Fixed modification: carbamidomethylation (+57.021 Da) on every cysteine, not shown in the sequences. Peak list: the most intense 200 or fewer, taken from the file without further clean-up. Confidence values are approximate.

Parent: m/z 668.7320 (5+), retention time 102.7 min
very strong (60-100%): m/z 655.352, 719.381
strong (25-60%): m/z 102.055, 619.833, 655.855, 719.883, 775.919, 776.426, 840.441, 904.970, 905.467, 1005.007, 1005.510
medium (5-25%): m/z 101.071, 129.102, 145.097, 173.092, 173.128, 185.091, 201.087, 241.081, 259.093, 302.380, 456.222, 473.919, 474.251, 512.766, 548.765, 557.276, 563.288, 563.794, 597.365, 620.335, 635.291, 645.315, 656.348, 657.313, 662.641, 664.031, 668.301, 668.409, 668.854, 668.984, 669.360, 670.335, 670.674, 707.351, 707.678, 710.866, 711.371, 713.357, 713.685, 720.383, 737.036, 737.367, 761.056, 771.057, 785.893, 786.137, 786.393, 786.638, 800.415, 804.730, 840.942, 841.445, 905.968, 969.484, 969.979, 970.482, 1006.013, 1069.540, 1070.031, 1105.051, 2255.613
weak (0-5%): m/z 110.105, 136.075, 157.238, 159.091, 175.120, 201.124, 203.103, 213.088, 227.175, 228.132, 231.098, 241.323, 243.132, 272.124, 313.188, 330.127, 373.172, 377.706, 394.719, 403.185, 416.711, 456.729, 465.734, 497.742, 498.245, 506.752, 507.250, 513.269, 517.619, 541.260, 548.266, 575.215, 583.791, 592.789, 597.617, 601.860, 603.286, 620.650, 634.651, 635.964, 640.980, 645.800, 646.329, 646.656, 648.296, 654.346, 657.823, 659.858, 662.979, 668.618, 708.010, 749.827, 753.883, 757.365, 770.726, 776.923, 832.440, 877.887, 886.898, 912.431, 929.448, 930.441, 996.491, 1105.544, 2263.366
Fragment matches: a(1) 101.071 | imm. E 102.055 | int(TA-CO) 145.097 | int(TA) 173.092 | y(1) 175.120 | int(TT-H2O) 185.091 | int(AE) 201.087 | int(TT) 203.103 | int(TE-H2O) 213.088 | int(TE) 231.098 | int(EE-H2O) 241.081 | int(EL) 243.132 | int(EE) 259.093 | int(AEA) 272.124 | int(IQA) 313.188 | int(EAE) 330.127 | int(TAEA) 373.172 | int(ETTA) 403.185 | b(8)-H2O(2+) 456.222 | b(9)-H2O(2+) 506.752 | b(9)-H2O(2+) 13C 507.250 | y(8)(2+) 512.766 | y(8)(2+) 13C 513.269 | y(13)(3+) 517.619 | b(5)-NH3 541.260 | b(10)-H2O(2+) 557.276 | y(9)(2+) 563.288 | y(9)(2+) 13C 563.794 | b(11)-H2O(2+) 592.789 | y(10)(2+) 619.833 | y(10)(2+) 13C 620.335 | b(6)-NH3 654.346 | y(11)(2+) 655.352 | y(11)(2+) 13C 655.855 | b(12)-H2O(2+) 657.313 | y(17)(3+) 670.335 | y(17)(3+) 13C 670.674 | y(12)-NH3(2+) 710.866 | y(12)-NH3(2+) 13C 711.371 | y(18)(3+) 713.357 | y(18)(3+) 13C 713.685 | y(12)(2+) 719.381 | y(12)(2+) 13C 719.883 | y(12)(2+) 13C2 720.383 | y(19)(3+) 737.036 | y(19)(3+) 13C 737.367 | b(14)-H2O(2+) 757.365 | y(20)(3+) 770.726 | y(13)(2+) 775.919 | y(13)(2+) 13C 776.426 | y(13)(2+) 13C2 776.923 | b(7) 800.415 | y(14)(2+) 840.441 | y(14)(2+) 13C 840.942 | y(14)(2+) 13C2 841.445 | b(16)-NH3(2+) 886.898 | y(15)(2+) 904.970 | y(15)(2+) 13C 905.467 | y(15)(2+) 13C2 905.968 | b(8)-NH3 912.431 | b(8) 929.448 | y(16)(2+) 969.484 | y(16)(2+) 13C 969.979 | y(16)(2+) 13C2 970.482 | y(17)-NH3(2+) 996.491 | y(17)(2+) 1005.007 | y(17)(2+) 13C 1005.510 | y(17)(2+) 13C2 1006.013 | y(18)(2+) 1069.540 | y(19)(2+) 1105.051 | y(19)(2+) 13C 1105.544
Proposed peptide: QAKTELEETTAEAEEEIQALTAHRDEIQR [0.99]
Chemical formula: C138H227N41O55 | Calculated mass: 3338.6226 Da | Precursor mass error: +0.3 ppm

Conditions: Source species: Homo sapiens. Experimental condition: material: cultured breast cancer cells. The protease here was trypsin. The spectra were recorded with HCD fragmentation.